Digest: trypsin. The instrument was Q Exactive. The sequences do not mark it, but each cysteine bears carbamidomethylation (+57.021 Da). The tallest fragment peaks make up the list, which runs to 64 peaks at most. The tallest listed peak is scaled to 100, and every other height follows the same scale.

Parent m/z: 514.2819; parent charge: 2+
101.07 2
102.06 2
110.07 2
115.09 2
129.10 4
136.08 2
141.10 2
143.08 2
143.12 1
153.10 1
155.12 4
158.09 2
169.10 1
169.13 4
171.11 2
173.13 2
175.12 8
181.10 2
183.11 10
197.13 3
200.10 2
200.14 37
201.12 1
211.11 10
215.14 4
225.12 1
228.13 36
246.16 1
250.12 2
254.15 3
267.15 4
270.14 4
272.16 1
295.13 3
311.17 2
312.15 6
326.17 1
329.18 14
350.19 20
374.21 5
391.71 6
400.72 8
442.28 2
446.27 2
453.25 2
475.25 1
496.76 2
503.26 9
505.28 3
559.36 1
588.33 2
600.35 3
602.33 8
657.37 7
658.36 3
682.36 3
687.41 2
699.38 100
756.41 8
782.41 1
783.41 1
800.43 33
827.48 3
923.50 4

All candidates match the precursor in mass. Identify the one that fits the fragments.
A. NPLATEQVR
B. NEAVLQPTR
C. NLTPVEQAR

Final answer: C, NLTPVEQAR. b and y ions matched: 1 for A, 1 for B and 11 for C.

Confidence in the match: 99%
Fragment assignments: 175.12 (y1 +R), 246.16 (y2 +A), 374.21 (y3 +Q), 503.26 (y4 +E), 602.33 (y5 +V), 699.38 (y6 +P), 350.19 (y6++), 800.43 (y7 +T), 400.72 (y7++), 228.13 (b2 +NL), 329.18 (b3 +T), 158.09 (y1-NH3), 783.41 (y7-NH3), 391.71 (y7-H2O++), 211.11 (b2-NH3), 311.17 (b3-H2O), 312.15 (b3-NH3), 200.14 (a2), 505.28 (p-H2O++), 169.13 (internal PV-CO), 197.13 (internal PV), 200.10 (internal QA), 215.14 (internal LT), 326.17 (internal PVE), 101.07 (imm Q), 102.06 (imm E)